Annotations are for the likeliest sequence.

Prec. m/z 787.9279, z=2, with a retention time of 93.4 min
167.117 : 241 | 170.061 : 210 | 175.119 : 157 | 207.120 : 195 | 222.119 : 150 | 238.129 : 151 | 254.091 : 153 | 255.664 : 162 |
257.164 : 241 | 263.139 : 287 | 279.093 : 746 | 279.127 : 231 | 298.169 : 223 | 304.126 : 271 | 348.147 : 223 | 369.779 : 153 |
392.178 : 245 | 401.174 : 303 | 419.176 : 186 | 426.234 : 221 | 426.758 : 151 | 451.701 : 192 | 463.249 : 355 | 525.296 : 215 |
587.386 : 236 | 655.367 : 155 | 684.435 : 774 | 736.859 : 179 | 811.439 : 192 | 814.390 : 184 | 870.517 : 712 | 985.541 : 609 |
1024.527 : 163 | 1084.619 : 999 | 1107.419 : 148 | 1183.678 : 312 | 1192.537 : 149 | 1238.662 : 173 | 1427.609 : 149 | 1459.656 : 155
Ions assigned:
m/z 175.12: y1
m/z 257.16: y2-17
m/z 279.09: b2
m/z 392.18: b3
m/z 426.76: y7-18^2
m/z 587.39: y5
m/z 684.44: y6
m/z 870.52: y7
m/z 985.54: y8
m/z 1084.62: y9
m/z 1183.68: y10
Interpretation: YDLVVDWPVTLVR (confident, 99%)
Molecular formula: C75H115N17O20
Calculated monoisotopic mass: 1573.8504 Da
Matched intensity: 47%
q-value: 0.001
Organism: Rattus norvegicus
Specificity: one end was not made by the enzyme

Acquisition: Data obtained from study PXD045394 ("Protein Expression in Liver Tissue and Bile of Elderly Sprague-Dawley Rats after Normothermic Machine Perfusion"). Derived from Rattus norvegicus. Experimental condition: strain: Sprague-Dawley; material: liver tissue. Enzyme: trypsin. Spectrometer: impact II.